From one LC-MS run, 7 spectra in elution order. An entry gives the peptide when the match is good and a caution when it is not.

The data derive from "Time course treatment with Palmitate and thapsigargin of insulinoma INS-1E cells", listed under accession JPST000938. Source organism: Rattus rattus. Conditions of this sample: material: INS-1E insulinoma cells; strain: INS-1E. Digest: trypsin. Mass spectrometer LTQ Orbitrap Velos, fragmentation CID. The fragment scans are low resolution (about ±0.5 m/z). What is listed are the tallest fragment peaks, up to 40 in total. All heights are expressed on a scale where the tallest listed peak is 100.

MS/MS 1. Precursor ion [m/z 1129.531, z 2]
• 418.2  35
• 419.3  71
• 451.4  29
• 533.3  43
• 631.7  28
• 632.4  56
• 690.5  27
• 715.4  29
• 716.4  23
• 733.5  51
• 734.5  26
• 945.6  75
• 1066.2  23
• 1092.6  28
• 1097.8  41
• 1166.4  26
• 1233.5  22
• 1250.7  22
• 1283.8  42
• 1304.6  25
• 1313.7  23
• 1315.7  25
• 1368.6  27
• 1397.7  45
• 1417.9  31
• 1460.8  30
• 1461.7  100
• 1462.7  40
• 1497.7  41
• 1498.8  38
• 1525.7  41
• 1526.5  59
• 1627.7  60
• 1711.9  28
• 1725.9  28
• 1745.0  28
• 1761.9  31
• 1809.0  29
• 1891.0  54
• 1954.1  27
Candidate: [iTRAQ8plex]-NNVTPDMM[Dioxidation]EEM[Oxidation]YK[iTRAQ8plex]
ID confidence: low
Also possible: [iTRAQ8plex]-NNVTPDM[Dioxidation]MEEM[Oxidation]YK[iTRAQ8plex], low
These differ only in where the modification sits.
Assigned peaks, taking the likeliest candidate:
ion	m/z
b(1)+	419.3
y(1)+	451.4
b(2)+	533.3
b(3)+	632.4
b(4)-H2O+	715.4
b(4)+	733.5
b(4)+ iso1	734.5
b(6)+	945.6
y(7)+	1313.7
b(9)+	1368.6
b(10)+	1497.7
b(10)+ iso1	1498.8
y(9)+	1525.7
b(11)-NH3+	1627.7
y(11)+	1725.9

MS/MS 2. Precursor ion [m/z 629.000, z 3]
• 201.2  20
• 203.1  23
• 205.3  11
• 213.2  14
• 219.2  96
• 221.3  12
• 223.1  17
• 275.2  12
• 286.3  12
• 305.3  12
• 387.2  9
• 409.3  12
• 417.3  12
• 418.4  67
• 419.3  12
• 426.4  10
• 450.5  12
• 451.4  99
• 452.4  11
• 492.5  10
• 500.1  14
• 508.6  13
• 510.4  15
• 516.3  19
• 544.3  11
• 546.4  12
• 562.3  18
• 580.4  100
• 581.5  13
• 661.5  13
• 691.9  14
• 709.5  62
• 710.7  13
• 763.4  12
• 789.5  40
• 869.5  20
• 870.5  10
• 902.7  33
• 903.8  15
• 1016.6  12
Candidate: [iTRAQ8plex]-IQN[Deamidated]GALNC[Carbamidomethyl]EEK[iTRAQ8plex]
ID confidence: high
Bonds covered: 9 of 10
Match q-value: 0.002
Assigned peaks:
ion	m/z
b(1)+	418.4
b(1)+ iso1	419.3
y(1)+	451.4
y(1)+ iso1	452.4
y(5)++	492.5
b(7)-H2O++	500.1
b(2)+	546.4
y(2)+	580.4
y(2)+ iso1	581.5
b(3)+	661.5
y(3)+	709.5
y(3)+ iso1	710.7
b(5)+	789.5
y(4)+	869.5
y(4)+ iso1	870.5
b(6)+	902.7
b(6)+ iso1	903.8
b(7)+	1016.6

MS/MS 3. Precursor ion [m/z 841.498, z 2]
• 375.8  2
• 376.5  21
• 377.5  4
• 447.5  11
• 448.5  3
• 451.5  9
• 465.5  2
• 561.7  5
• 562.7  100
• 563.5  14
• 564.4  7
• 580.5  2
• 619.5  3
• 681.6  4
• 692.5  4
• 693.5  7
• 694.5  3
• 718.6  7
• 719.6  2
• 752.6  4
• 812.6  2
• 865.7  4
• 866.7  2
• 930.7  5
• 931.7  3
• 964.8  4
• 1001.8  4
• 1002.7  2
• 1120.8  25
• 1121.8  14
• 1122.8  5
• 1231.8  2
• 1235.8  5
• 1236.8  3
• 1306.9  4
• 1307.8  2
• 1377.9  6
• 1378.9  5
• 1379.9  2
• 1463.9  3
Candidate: [iTRAQ8plex]-AAN[Deamidated]GVVLATEK[iTRAQ8plex]
ID confidence: high
Bonds covered: 10 of 10
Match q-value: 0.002
Assigned peaks:
ion	m/z
b(1)+	376.5
b(1)+ iso1	377.5
b(2)+	447.5
b(2)+ iso1	448.5
y(1)+	451.5
b(3)+	562.7
y(2)+	580.5
b(4)+	619.5
y(3)+	681.6
b(5)+	718.6
b(5)+ iso1	719.6
y(4)+	752.6
y(5)+	865.7
y(5)+ iso1	866.7
b(7)+	930.7
b(7)+ iso1	931.7
y(6)+	964.8
b(8)+	1001.8
b(8)+ iso1	1002.7
y(8)+	1120.8
y(8)+ iso1	1121.8
b(10)+	1231.8
y(9)+	1235.8
y(9)+ iso1	1236.8
y(10)+	1306.9
y(10)+ iso1	1307.8

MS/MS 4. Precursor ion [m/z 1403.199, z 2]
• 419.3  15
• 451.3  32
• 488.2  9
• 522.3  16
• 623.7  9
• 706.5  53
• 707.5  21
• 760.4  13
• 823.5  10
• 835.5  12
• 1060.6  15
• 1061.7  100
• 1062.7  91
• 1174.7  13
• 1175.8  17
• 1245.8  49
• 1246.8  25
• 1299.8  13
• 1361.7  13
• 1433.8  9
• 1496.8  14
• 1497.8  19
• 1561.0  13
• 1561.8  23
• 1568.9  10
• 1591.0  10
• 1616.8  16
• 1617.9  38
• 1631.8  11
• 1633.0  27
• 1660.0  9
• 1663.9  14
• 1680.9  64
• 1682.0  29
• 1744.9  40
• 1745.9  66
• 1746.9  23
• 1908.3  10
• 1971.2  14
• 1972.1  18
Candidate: [iTRAQ8plex]-NGM[Oxidation]TVLMM[Dioxidation]GSADALPEEPSAK[iTRAQ8plex]
ID confidence: low
Also possible: [iTRAQ8plex]-NGM[Oxidation]TVLM[Dioxidation]MGSADALPEEPSAK[iTRAQ8plex], low; [iTRAQ8plex]-NGMTVLM[Dioxidation]M[Oxidation]GSADALPEEPSAK[iTRAQ8plex], very low
These differ only in where the modification sits.
Assigned peaks, taking the likeliest candidate:
ion	m/z
b(1)+	419.3
y(1)+	451.3
y(2)+	522.3
y(4)+	706.5
y(12)++	760.4
b(5)+	823.5
y(5)+	835.5
y(7)+	1061.7
y(8)+	1174.7
y(9)+	1245.8
y(9)+ iso1	1246.8
b(13)+	1631.8
b(14)+	1744.9

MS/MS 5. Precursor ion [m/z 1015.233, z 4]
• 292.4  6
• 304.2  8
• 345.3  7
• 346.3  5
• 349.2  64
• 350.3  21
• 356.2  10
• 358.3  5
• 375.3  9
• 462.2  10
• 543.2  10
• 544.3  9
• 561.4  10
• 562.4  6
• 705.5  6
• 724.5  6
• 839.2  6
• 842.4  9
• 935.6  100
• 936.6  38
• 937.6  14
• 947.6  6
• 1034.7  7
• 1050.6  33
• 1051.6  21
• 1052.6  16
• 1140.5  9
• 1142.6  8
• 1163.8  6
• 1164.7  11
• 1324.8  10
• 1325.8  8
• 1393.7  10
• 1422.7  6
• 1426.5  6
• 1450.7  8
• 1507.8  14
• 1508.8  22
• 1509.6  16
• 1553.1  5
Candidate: HGGYQPSDEHK[iTRAQ8plex]TDLNPDNLQGGDDLDPNYVLSSR
ID confidence: fairly high
Bonds covered: 13 of 33
Assigned peaks:
ion	m/z
y(3)+	349.2
y(3)+ iso1	350.3
y(4)+	462.2
b(5)+	543.2
y(5)+	561.4
y(6)+	724.5
b(8)+	842.4
y(8)+	935.6
y(8)+ iso1	936.6
y(9)+	1050.6
y(9)+ iso1	1051.6
y(28)+++	1140.5
y(21)-H2O++	1142.6
y(10)+	1163.8
y(12)+	1393.7
y(13)+	1450.7
y(14)+	1507.8
b(26)-H2O++	1553.1

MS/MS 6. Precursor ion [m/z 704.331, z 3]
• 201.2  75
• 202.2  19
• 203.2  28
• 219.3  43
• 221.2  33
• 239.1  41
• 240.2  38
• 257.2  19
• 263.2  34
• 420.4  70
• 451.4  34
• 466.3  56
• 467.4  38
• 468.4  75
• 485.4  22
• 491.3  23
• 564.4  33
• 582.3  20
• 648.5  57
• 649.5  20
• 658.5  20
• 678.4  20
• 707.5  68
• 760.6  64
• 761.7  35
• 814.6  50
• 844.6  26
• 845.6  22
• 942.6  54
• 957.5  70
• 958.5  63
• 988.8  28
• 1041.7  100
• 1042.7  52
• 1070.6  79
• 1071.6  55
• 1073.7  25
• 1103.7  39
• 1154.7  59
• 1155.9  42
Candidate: [iTRAQ8plex]-YW[Dioxidation]QQVIDM[Oxidation]NDYQR
ID confidence: fairly high
Bonds covered: 5 of 12
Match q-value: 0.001
Assigned peaks:
ion	m/z
y(3)+	466.3
b(1)+	468.4
a(2)+	658.5
y(5)-NH3+	678.4
b(3)+ or b(10)-H2O++	814.6
b(4)+	942.6
y(7)+	957.5
b(5)+	1041.7
b(5)+ iso1	1042.7
y(8)+	1070.6
y(8)+ iso1	1071.6
b(6)+	1154.7
b(6)+ iso1	1155.9

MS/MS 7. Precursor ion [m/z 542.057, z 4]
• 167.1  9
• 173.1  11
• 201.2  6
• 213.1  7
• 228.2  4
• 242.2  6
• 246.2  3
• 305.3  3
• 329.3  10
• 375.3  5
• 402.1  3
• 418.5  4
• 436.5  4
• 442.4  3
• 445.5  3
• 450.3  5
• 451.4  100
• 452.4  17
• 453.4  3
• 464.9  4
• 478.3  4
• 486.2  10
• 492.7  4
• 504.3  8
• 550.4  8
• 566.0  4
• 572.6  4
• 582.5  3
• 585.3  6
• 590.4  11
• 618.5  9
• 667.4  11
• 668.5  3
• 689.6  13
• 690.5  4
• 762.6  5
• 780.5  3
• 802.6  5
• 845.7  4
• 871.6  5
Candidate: [iTRAQ8plex]-LGDVISIQP[Oxidation]C[Carbamidomethyl]PDVK[iTRAQ8plex]
ID confidence: low
Also possible: [iTRAQ8plex]-LGDVISIQPC[Carbamidomethyl]P[Oxidation]DVK[iTRAQ8plex], very low
These differ only in where the modification sits.
Assigned peaks, taking the likeliest candidate:
ion	m/z
b(1)+	418.5
y(1)+	451.4
y(1)+ iso1	452.4
y(2)+	550.4
b(8)++	566.0
y(7)++	582.5
b(3)+	590.4
b(4)+	689.6
b(4)+ iso1	690.5
y(4)+	762.6
b(5)+	802.6
b(6)-H2O+	871.6